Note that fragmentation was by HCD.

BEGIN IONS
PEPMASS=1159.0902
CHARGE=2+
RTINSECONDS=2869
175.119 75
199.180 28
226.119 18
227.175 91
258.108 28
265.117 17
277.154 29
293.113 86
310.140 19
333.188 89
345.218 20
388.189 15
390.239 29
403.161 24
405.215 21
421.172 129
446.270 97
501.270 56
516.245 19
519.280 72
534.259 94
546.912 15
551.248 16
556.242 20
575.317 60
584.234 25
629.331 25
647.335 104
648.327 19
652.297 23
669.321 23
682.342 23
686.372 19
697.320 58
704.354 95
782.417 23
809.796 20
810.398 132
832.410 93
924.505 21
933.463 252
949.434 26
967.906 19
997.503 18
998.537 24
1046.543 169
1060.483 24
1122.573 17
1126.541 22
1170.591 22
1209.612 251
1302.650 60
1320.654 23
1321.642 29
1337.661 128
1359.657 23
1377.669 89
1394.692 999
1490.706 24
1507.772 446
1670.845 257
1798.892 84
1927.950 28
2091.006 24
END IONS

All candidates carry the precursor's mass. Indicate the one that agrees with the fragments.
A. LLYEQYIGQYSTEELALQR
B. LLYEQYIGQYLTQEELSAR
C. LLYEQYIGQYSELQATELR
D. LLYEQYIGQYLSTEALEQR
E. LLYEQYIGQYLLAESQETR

B: LLYEQYIGQYLTQEELSAR.

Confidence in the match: 99%
Fragment ions: {"175.119": "y1", "199.180": "a2", "227.175": "b2", "258.108": "int(EQ)", "265.117": "int(YE-CO)", "277.154": "int(LY)", "293.113": "int(YE)", "333.188": "y3", "390.239": "b3", "403.161": "int(YEQ-H2O)", "405.215": "int(QYI)", "421.172": "int(YEQ)", "446.270": "y4", "501.270": "b4-H2O", "519.280": "b4", "575.317": "y5", "584.234": "int(YEQY)", "629.331": "b5-H2O", "647.335": "b5", "704.354": "y6", "810.398": "b6", "832.410": "y7", "933.463": "y8", "1046.543": "y9", "1209.612": "y10", "1320.654": "y11-NH3", "1337.661": "y11", "1377.669": "y12-NH3", "1394.692": "y12", "1507.772": "y13", "1670.845": "y14", "1798.892": "y15", "1927.950": "y16", "2091.006": "y17"}